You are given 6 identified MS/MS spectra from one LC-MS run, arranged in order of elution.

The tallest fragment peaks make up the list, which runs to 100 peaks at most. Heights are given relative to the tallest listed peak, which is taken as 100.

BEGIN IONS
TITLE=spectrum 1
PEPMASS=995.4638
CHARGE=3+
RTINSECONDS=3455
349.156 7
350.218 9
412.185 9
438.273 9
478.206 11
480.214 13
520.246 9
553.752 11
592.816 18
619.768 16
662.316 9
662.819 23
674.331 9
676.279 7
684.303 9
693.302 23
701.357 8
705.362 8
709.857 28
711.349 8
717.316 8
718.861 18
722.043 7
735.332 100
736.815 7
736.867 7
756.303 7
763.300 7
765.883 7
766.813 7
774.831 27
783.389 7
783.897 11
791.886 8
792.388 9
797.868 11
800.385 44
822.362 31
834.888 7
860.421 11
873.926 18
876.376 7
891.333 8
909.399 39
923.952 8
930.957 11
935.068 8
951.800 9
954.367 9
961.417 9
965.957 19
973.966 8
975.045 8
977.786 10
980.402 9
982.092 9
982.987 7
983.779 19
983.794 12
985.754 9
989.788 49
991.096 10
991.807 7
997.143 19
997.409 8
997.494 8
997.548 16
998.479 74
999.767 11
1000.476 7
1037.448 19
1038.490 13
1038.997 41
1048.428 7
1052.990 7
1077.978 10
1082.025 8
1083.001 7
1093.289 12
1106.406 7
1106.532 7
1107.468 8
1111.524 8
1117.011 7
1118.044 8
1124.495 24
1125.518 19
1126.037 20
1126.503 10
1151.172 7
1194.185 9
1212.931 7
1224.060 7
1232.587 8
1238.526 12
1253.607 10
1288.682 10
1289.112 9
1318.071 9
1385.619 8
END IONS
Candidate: VHLPQEGAFENTLYFNSQSSPGTSDMK
Reliability: probable
Identified fragments: 350.22 [b3+], 412.19 [int(PQEG)], 480.21 [y4+], 619.77 [y12++], 662.32 [b12++], 684.30 [y13-H2O++], 693.30 [y13++], 709.86 [b13-H2O++], 717.32 [y7-H2O+], 718.86 [b13++], 735.33 [y7+], 774.83 [y14++], 791.89 [b14-NH3++], 792.39 [b14-NH3++ M+1], 800.39 [b14++], 822.36 [y8+], 873.93 [b15++], 909.40 [y9+], 930.96 [b16++], 965.96 [b17-NH3++], 989.79 [precursor-NH3+++], 1037.45 [y10+], 1038.49 [b18++], 1082.03 [b19++], 1107.47 [y11-NH3+], 1117.01 [b20-NH3++], 1124.50 [y11+], 1125.52 [b20++], 1238.53 [y12+], 1318.07 [y24++], 1385.62 [y13+]

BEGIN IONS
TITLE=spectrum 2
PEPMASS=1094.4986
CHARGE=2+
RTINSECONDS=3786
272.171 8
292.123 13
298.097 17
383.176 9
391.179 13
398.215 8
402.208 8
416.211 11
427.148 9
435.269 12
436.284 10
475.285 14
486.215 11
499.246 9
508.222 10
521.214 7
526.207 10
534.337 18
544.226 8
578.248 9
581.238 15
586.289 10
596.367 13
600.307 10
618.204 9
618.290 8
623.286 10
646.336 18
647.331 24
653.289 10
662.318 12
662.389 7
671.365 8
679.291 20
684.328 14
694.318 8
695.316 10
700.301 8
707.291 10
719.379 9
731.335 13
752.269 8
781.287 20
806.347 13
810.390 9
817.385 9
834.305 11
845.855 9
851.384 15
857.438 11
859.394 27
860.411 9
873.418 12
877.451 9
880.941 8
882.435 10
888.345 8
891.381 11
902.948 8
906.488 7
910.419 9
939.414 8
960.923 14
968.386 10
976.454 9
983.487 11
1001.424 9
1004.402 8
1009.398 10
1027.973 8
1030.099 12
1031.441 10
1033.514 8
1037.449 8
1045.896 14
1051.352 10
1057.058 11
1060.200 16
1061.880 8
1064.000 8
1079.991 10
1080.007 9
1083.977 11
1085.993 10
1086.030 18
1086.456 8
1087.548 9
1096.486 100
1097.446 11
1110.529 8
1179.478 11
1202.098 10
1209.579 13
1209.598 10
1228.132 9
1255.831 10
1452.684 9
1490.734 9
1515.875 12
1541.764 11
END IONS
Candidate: EGEEVYSWSESQDQVFLR
Reliability: probable
Identified fragments: 298.10 [b3-H2O+], 427.15 [b4-H2O+], 435.27 [y3+], 526.21 [b5-H2O+], 534.34 [y4+], 544.23 [b5+], 662.39 [y5+], 679.29 [a6+], 707.29 [b6+], 1085.99 [precursor-NH3++]

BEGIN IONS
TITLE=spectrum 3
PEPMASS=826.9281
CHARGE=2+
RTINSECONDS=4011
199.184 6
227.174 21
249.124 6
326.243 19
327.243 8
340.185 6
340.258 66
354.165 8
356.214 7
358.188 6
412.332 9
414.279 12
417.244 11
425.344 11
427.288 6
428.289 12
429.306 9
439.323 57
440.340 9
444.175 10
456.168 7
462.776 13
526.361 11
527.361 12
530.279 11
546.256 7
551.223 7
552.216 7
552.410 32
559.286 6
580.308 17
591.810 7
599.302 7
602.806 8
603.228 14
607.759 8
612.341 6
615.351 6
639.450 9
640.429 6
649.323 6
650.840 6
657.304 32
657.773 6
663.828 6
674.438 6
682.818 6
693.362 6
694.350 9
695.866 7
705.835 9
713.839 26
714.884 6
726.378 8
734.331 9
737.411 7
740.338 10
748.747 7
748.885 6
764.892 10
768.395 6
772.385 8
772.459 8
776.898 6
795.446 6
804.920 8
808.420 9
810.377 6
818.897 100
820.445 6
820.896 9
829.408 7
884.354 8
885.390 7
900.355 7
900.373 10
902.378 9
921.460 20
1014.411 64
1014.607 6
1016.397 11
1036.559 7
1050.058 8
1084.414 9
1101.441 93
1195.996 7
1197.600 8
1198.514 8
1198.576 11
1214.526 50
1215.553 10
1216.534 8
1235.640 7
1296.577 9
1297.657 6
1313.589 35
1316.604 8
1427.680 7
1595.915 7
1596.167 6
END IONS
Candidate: LLIVLSNC(cam)C(cam)YLER
Reliability: confident
Identified fragments: 199.18 [a2+], 227.17 [b2+], 326.24 [int(LIV)], 340.26 [b3+], 417.24 [y3+], 439.32 [b4+], 551.22 [y8++], 552.41 [b5+], 580.31 [y4+], 607.76 [y9++], 639.45 [b6+], 657.30 [y10++], 713.84 [y11++], 740.34 [y5+], 900.37 [y6+], 1014.41 [y7+], 1084.41 [y8-NH3+], 1101.44 [y8+], 1214.53 [y9+], 1296.58 [y10-NH3+], 1313.59 [y10+]

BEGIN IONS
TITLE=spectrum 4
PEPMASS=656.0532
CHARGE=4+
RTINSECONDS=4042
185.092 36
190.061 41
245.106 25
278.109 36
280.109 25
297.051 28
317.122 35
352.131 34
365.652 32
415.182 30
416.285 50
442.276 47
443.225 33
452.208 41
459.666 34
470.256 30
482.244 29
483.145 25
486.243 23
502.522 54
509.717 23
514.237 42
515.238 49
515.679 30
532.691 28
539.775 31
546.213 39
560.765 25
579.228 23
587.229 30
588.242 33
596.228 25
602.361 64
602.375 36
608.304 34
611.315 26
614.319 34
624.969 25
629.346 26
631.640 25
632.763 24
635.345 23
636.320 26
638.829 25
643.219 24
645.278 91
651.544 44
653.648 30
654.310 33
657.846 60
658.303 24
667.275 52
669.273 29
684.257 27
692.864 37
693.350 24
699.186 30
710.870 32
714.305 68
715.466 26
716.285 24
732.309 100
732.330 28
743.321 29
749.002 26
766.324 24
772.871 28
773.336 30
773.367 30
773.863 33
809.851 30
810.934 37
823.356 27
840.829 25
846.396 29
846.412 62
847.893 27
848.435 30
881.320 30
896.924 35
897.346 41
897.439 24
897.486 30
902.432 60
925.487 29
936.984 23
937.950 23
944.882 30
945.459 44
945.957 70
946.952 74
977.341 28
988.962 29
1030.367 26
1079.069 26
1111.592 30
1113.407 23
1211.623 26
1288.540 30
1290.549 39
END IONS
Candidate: VHNYMSPTFC(cam)DHC(cam)GSLLWGLVK
Reliability: confident
Identified fragments: 415.18 [b7++], 416.29 [y4+], 486.24 [a4+], 514.24 [b4+], 546.21 [int(HNYM)], 602.36 [y5+], 635.35 [y11++], 645.28 [b5+], 651.54 [precursor-H2O++++], 692.86 [y12++], 714.31 [b6-H2O+], 732.31 [b6+], 772.87 [y13++], 773.37 [y13++ M+1], 773.86 [y13++ M+2], 846.41 [y14++], 896.92 [y15++], 897.35 [b15++], 944.88 [b16-H2O++], 945.46 [y16++], 945.96 [y16++ M+1], 988.96 [y17++]

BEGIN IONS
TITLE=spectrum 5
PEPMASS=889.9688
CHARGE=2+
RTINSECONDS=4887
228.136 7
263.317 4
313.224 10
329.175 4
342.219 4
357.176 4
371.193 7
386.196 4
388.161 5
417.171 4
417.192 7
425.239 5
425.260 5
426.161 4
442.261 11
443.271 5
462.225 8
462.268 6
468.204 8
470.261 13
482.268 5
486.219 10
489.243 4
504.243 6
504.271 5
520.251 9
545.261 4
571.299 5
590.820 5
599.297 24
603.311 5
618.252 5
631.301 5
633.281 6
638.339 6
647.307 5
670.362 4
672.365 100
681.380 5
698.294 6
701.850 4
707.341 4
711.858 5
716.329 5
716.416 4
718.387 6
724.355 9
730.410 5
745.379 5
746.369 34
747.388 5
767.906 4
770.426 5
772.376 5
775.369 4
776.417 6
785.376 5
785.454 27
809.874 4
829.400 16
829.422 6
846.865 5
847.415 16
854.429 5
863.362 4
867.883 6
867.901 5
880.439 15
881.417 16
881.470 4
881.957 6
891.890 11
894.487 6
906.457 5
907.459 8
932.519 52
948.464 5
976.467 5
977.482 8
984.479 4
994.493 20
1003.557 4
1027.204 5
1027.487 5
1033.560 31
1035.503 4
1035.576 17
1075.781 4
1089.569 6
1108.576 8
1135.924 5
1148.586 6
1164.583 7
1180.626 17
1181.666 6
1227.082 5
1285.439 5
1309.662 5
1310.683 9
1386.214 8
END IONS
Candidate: VGAIEEFTFLPLTEGR
Reliability: confident
Identified fragments: 228.14 [b3+], 371.19 [int(GAIE)], 462.23 [y4+], 470.26 [b5+], 590.82 [y10++], 599.30 [b6+], 672.37 [y6+], 746.37 [b7+], 767.91 [y13-NH3++], 776.42 [y13++], 785.45 [y7+], 829.40 [b8-H2O+], 847.42 [b8+], 881.47 [precursor-NH3++], 932.52 [y8+], 976.47 [b9-H2O+], 994.49 [b9+], 1033.56 [y9+], 1089.57 [b10-H2O+], 1180.63 [y10+], 1309.66 [y11+]

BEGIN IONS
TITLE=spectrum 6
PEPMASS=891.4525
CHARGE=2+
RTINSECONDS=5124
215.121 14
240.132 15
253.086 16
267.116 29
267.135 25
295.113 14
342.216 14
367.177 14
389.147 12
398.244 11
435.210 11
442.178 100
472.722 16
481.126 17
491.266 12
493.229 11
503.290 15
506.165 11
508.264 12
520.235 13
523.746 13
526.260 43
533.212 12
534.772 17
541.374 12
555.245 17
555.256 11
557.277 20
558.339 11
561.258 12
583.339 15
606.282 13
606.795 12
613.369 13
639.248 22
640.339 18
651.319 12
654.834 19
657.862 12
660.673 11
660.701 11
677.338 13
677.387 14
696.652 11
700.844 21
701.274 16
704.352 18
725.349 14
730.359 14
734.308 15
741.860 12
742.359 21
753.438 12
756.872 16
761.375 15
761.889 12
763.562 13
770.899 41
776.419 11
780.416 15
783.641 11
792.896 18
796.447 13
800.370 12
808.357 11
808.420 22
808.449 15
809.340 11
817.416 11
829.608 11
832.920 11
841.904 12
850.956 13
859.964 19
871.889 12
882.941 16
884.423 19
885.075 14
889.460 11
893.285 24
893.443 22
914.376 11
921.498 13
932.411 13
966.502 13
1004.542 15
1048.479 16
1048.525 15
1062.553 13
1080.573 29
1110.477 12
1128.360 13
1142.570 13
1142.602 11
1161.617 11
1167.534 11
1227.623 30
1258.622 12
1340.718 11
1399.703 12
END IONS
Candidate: M(ox)FFLFNDVLLYTSR
Reliability: probable
Identified fragments: 267.12 [a2+], 295.11 [b2+], 442.18 [b3+], 491.27 [b4-CH4SO+], 526.26 [y4+], 555.26 [b4+], 882.94 [precursor-NH3++], 914.38 [b7-NH3+], 1062.55 [y9-H2O+], 1080.57 [y9+], 1227.62 [y10+], 1340.72 [y11+]

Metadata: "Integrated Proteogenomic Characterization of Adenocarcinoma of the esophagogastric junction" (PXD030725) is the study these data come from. This one is from Homo sapiens. Sample details: material: esophagogastric junction tissue. Protease: trypsin. The instrument used was autoflex.